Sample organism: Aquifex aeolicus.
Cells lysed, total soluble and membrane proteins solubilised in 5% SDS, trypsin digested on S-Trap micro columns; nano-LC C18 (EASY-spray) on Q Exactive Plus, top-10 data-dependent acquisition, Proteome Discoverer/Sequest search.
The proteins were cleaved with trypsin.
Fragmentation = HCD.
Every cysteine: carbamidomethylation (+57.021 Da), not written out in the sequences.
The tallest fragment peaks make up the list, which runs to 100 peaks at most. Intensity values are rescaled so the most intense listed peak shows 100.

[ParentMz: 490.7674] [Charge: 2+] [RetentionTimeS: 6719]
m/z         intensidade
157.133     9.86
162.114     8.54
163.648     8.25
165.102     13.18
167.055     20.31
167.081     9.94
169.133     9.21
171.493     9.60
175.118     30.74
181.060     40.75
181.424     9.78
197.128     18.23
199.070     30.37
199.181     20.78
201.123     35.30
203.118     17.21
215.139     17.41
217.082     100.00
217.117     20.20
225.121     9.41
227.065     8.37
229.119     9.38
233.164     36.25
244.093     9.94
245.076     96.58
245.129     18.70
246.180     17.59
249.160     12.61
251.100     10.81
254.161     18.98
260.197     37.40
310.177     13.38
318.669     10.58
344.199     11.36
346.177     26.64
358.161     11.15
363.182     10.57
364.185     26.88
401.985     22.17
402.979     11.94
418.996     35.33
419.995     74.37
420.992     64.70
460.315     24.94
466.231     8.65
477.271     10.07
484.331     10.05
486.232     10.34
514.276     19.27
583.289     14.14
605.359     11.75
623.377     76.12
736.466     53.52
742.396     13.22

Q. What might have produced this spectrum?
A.
- DEIYSLLK (95%)

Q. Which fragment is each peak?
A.
m/z 217.08: a(2)
m/z 227.07: b(2)-H2O
m/z 245.08: b(2)
m/z 260.20: y(2)
m/z 346.18: internal-IYS-H2O
m/z 358.16: b(3)
m/z 364.19: internal-IYS
m/z 460.32: y(4)
m/z 477.27: internal-IYSL
m/z 605.36: y(5)-H2O
m/z 623.38: y(5)
m/z 736.47: y(6)

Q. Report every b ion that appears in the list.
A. b2 and b3.

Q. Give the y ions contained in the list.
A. y2, y4, y5 and y6.

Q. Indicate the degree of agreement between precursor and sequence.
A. The mass error is -2.4 ppm, as the calculated m/z is 490.7686.

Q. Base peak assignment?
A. m/z: 217.082 | Ion: a(2) | Description: the first 2 residues (DE), charge 1+, minus CO